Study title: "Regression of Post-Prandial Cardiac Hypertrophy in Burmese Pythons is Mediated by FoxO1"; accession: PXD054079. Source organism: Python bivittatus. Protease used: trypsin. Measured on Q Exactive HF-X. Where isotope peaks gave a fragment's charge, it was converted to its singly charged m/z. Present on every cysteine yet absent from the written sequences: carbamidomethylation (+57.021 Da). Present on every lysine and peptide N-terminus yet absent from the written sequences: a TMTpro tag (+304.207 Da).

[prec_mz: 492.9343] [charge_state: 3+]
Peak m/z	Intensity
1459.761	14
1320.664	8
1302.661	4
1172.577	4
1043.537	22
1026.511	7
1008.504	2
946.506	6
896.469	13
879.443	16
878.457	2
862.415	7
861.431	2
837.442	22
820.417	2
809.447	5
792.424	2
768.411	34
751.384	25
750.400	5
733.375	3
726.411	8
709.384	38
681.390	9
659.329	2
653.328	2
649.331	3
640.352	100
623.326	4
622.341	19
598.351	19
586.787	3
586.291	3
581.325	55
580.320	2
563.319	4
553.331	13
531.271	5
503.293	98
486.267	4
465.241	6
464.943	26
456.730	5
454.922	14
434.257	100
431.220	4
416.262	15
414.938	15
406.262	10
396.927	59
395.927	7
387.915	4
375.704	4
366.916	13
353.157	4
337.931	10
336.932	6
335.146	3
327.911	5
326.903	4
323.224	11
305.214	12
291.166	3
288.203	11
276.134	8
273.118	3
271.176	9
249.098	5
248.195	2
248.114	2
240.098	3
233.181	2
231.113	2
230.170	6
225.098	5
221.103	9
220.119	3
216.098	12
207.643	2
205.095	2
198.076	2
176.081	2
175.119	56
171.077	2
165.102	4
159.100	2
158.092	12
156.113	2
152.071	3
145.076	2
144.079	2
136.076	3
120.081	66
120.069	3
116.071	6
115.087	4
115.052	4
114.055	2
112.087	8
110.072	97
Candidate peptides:
1) EFQQHSQIR [99%]
Elemental formula: C58[13C]7H102N18[15N]2O19; Theoretical neutral mass: 1475.7806 Da; Share of listed intensity explained: 72%; Cleavages seen: 8 of 8; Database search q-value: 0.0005; Source protein: Centrosomal protein of 170 kDa (CEP170, A0A9F5MZY3); Position in protein: 247-255; Species: Python bivittatus; Order taken from the database: none
Identified fragments:
110.072	Imm-H
112.087	Imm-R-17
120.081	Imm-F
158.092	y1-17
175.119	y1
216.098	SQ internal
225.098	HS internal
271.176	y2-17
276.134	FQ internal
288.203	y2
305.214	tag ion
335.146	QHS-18 internal
353.157	QHS internal
375.704	y6-18^2+
406.262	a1
416.262	y3
434.257	b1
486.267	y4-17
503.293	y4
531.271	b6^2+
553.331	a2
563.319	b2-18
581.325	b2
586.291	b7-18^2+
586.787	b7-17^2+
622.341	y5-18
623.326	y5-17
640.352	y5
681.390	a3
709.384	b3
750.400	y6-18
751.384	y6-17
768.411	y6
809.447	a4
820.417	b4-17
837.442	b4
878.457	y7-18
879.443	y7-17
896.469	y7
1026.511	y8-17
1043.537	y8